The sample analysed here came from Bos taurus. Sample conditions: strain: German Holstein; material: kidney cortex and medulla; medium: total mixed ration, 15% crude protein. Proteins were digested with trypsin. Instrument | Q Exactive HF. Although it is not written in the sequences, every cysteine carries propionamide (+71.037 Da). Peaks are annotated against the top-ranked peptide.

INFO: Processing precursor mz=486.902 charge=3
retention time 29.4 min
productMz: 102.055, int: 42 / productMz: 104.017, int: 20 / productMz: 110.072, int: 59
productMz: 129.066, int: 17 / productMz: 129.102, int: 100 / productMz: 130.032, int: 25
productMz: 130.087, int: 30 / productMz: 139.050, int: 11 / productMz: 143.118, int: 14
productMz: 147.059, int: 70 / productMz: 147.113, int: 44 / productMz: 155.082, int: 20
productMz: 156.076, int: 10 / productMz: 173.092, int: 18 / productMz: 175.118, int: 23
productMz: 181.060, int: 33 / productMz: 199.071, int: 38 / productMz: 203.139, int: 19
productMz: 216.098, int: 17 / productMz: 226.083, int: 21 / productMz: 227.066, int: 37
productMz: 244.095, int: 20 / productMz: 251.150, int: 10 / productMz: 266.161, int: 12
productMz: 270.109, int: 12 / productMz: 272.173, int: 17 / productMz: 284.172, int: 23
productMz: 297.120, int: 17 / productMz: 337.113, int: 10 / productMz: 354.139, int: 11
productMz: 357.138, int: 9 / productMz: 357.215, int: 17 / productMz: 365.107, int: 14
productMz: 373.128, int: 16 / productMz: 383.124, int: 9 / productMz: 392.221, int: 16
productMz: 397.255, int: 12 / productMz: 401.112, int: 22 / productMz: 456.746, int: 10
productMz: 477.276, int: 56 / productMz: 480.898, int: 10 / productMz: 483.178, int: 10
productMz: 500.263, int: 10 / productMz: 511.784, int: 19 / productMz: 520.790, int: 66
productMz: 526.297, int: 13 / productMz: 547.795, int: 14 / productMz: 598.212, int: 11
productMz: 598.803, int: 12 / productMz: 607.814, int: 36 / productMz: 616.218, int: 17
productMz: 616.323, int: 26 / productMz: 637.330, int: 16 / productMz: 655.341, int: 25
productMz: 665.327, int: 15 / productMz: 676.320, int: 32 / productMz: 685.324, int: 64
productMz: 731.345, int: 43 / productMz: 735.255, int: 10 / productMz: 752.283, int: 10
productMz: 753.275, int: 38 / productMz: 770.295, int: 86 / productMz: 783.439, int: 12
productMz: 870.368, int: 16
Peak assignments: 147.113 (y1 +K) | 284.172 (y2 +H) | 397.255 (y3 +L) | 526.297 (y4 +E) | 655.341 (y5 +E) | 783.439 (y6 +K) | 392.221 (y6++) | 477.276 (y8++ +GL) | 520.790 (y9++ +S) | 607.814 (y10++ +C) | 665.327 (y11++ +D) | 129.102 (y1-H2O) | 130.087 (y1-NH3) | 266.161 (y2-H2O) | 637.330 (y5-H2O) | 511.784 (y9-H2O++) | 598.803 (y10-H2O++) | 227.066 (b2-H2O) | 401.112 (b3-H2O) | 102.055 (a1) | 480.898 (prec-H2O+++) | 110.072 (imm(H))
Rank 1: EDCSGLKEELHK
Chance of being right: 99%
Explained intensity: 43% | Cleavages seen: 10 of 11 | Protein: Glutathione-dependent dehydroascorbate reductase (LOC785216, E1BJ08) | Protein's organism: Bos taurus | Observed mass: 1457.684 Da | Residues the ladder does not order: G5-L6